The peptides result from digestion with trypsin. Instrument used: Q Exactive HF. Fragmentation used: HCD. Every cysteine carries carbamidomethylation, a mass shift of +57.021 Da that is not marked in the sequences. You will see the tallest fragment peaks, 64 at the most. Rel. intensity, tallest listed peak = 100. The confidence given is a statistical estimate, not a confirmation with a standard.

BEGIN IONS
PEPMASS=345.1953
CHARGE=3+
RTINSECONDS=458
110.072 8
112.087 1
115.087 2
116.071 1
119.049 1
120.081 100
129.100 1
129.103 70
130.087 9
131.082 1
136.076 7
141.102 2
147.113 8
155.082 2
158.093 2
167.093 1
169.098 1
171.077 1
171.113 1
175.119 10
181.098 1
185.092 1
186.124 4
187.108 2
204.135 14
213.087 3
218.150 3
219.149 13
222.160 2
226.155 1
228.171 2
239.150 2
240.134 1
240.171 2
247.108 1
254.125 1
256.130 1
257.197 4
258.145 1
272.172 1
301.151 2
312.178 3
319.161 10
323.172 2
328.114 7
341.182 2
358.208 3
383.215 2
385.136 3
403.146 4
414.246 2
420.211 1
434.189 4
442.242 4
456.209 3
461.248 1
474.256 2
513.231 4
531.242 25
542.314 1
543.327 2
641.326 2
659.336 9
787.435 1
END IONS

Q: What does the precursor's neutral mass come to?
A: In daltons, 1032.564, from (m/z − 1.00728) × 3.

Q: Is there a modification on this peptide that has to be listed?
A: Modifications to report: none.

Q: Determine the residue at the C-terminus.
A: Lysine, written K.

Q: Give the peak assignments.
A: 120.081 [immonium F], 129.103 [y_1-H2O], 130.087 [y_1-NH3], 147.113 [y_1], 185.092 [internal PD-CO], 186.124 [y_2-H2O], 187.108 [y_2-NH3], 204.135 [y_2], 213.087 [internal PD], 219.149 [a_2], 226.155 [internal KP], 228.171 [internal VK], 257.197 [internal KK], 301.151 [y_3-H2O], 319.161 [y_3], 328.114 [internal PDD], 341.182 [internal KPD], 358.208 [b_6^2], 385.136 [internal PDDG], 434.189 [y_4], 456.209 [internal KPDD], 513.231 [y_5-H2O], 531.242 [y_5], 641.326 [y_6-H2O], 659.336 [y_6], 787.435 [y_7]

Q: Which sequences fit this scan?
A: FVKKPDDGK
Conf.: high
Other candidates: none close

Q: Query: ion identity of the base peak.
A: The peak at m/z 120.081 is immonium F: the immonium ion of phenylalanine.

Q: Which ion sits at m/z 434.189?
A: Identity of m/z 434.189: y_4 - the last 4 residues (DDGK), charge 1+.

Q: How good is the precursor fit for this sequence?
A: Error in ppm: +3.5 (calculated m/z 345.1941).

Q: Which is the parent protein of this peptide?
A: Lactoylglutathione lyase (Glo1, Q9CPU0), residues 149 to 157.